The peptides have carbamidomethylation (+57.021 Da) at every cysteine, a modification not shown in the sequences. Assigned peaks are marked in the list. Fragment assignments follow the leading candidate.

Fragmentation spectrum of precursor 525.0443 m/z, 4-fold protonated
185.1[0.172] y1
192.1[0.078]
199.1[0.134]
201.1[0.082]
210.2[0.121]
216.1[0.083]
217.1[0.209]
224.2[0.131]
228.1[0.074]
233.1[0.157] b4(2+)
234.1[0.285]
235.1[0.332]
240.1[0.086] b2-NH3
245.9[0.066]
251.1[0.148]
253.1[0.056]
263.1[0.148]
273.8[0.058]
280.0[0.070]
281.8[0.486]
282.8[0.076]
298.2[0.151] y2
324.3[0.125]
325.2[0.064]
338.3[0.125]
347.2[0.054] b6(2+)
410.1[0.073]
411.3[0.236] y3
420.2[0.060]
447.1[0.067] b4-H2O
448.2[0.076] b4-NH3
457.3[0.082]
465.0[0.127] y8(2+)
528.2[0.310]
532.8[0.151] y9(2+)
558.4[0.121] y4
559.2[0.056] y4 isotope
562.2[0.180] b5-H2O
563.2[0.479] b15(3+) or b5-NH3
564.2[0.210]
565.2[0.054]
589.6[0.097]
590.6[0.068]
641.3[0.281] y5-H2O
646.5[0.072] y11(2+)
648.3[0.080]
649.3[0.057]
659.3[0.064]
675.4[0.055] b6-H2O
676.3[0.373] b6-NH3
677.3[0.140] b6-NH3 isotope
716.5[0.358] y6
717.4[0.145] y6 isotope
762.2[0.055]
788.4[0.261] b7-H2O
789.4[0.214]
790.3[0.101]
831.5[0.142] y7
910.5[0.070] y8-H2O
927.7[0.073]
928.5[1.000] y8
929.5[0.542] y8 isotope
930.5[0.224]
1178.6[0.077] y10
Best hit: QQAHDLLINK(+8.01)PDGTFLLR(+10.01) (prob. 99%)
Mods: a heavy SILAC label on K10 and a heavy SILAC label on R18
Elemental formula: C81[13C]12H151N21[15N]6O27
Theoretical neutral mass: 2096.1497 Da
Bonds covered: 12 of 17
Residues whose order the peaks leave open: Q1-H4, D5-L6, G13-T14

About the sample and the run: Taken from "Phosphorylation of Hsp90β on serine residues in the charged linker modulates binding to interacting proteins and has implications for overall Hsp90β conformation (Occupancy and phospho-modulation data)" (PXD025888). This one is from Homo sapiens. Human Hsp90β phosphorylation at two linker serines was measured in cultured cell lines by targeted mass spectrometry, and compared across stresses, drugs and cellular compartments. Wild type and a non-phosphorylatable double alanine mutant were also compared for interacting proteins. Measured on Orbitrap Fusion. Expect fragment mass errors of up to 0.5 m/z.